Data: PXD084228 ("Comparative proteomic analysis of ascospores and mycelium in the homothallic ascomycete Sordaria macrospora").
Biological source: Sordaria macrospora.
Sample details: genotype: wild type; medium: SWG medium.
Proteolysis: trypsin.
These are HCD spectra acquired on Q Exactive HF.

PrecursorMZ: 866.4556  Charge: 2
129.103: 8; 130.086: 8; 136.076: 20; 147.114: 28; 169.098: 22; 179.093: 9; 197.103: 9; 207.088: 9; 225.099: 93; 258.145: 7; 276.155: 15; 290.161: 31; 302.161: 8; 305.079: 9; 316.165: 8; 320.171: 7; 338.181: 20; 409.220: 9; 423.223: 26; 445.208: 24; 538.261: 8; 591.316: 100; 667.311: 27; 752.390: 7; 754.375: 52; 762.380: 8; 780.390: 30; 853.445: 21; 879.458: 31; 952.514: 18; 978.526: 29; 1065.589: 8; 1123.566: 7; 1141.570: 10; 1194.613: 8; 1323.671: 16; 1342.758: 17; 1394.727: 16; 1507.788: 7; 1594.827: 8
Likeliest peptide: HSIAEEIVVYPAFEK
Assignment confidence: very high, 99%
Other contenders: -
PTMs: none; Formula: C81H122N18O24; Error: +5.0 ppm; Backbone bonds with an ion: 13 of 14; Source protein: Hemerythrin-like domain-containing protein (SMACR_07679, A0A8S8ZVJ3); Location: 90-104
Annotation:
129.103: y1-H2O
130.086: y1-NH3
136.076: imm(Y)
147.114: y1
169.098: PA internal
197.103: a2
207.088: b2-H2O
225.099: b2
258.145: y2-H2O
276.155: y2
316.165: PAF internal
320.171: b3-H2O
338.181: b3
409.220: b4
423.223: y3
445.208: PAFE internal
538.261: b5
591.316: y5
667.311: b6
752.390: a7
754.375: y6
762.380: b7-H2O
780.390: b7
853.445: y7
879.458: b8
952.514: y8
978.526: b9
1065.589: y9
1123.566: b10-H2O
1323.671: y11
1394.727: y12
1507.788: y13
1594.827: y14